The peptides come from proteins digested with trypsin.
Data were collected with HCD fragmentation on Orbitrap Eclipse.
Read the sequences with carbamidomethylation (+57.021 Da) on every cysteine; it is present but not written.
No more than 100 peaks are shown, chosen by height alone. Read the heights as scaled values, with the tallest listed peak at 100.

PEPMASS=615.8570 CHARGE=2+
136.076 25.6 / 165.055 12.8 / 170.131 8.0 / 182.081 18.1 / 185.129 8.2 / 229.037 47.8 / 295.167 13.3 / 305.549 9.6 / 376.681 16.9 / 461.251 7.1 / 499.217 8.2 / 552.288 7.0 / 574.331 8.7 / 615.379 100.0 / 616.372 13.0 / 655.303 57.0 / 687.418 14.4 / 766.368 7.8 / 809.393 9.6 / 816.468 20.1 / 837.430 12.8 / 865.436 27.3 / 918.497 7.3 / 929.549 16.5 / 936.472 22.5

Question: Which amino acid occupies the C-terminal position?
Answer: Arginine, R.

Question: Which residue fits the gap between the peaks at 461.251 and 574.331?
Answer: Gap 113.080: leucine or isoleucine (L/I), residue mass 113.084.

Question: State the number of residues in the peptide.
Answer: It has 11 residues.

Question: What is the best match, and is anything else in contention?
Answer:
1. STLLEILQTGR | secure

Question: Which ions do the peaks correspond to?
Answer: [(461.251, "y4"), (574.331, "y5"), (687.418, "y6"), (816.468, "y7"), (929.549, "y8")]